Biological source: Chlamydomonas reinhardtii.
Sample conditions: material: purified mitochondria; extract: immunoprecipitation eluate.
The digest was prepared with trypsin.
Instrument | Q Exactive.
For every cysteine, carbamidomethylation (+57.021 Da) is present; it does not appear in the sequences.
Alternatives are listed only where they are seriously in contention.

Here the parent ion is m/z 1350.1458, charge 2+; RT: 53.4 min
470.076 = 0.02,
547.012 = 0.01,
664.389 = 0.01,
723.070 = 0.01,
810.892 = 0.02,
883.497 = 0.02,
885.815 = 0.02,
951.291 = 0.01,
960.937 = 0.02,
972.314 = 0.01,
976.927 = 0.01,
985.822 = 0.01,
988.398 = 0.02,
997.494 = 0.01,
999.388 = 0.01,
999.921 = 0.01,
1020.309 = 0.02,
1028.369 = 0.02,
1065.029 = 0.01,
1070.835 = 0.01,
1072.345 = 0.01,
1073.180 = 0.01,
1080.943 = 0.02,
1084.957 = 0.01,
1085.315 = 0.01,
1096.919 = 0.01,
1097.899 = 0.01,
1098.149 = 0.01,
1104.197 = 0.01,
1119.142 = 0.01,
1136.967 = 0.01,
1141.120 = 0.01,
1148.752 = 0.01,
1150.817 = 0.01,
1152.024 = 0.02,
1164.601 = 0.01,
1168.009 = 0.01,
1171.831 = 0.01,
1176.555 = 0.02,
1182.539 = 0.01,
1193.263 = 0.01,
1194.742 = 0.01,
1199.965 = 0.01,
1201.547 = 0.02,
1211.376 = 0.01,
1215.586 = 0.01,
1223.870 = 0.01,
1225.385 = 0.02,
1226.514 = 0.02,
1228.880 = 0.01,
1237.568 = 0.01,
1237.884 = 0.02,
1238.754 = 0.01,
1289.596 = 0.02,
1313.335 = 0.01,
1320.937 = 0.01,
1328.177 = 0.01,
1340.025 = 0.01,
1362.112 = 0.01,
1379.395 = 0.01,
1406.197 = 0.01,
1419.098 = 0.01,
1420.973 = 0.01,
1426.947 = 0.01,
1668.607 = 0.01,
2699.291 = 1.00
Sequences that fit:
- LLGNPVSPSGAEGGGPSGPSAMFGSGAGAGR: 55%
- TAGDRTFHANGSMGSLITSDYRWR: 10%
More than one sequence is compatible with the scan.
Neutral mass: 2698.277 Da
Explained peaks for the leading candidate: 2699.291 -> parent